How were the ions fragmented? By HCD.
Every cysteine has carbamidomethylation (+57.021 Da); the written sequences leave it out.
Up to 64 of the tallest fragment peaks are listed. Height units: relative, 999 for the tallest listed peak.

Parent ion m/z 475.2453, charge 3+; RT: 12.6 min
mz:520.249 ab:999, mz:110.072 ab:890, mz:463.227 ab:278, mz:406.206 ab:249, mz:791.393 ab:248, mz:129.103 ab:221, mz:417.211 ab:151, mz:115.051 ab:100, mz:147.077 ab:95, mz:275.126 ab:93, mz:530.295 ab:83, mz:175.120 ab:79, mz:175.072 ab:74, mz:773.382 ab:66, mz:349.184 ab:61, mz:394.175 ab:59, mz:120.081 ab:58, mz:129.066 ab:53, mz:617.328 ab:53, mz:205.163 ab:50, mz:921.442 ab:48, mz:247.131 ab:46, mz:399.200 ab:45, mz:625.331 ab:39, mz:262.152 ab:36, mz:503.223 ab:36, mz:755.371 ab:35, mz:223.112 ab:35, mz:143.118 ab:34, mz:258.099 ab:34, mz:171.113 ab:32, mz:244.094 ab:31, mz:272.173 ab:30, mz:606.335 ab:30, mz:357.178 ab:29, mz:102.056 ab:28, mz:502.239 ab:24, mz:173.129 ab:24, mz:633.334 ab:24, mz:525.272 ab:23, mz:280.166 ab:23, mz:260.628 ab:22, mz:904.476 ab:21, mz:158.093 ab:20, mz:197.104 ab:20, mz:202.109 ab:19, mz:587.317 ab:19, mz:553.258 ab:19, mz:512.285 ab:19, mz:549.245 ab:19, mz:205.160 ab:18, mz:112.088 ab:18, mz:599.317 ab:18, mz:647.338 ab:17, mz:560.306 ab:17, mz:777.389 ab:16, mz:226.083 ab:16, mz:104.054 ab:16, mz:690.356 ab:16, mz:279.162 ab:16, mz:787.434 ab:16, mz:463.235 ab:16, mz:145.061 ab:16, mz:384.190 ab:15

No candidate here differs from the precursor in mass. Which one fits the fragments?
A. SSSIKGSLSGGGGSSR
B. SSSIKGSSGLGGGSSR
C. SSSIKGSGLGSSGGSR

Option B, SSSIKGSSGLGGGSSR.

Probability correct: 99%
Peaks accounted for: 112.09 Imm-R-NH3; 115.05 GG internal; 143.12 GL-CO internal; 145.06 GS internal; 147.08 a2; 158.09 y1-NH3; 171.11 GL internal; 175.07 b2; 175.12 y1; 223.11 y5-H2O^2+; 244.09 b3-H2O; 260.63 y6^2+; 262.15 y2; 349.18 y3; 357.18 b4-H2O; 406.21 y4; 463.23 y5; 502.24 y6-H2O; 503.22 y6-NH3; 520.25 y6; 525.27 y12^2+; 560.31 b6; 625.33 y14^2+; 633.33 y7; 647.34 b7; 690.36 y8; 773.38 b9-H2O; 777.39 y9; 791.39 b9; 904.48 b10; 921.44 y11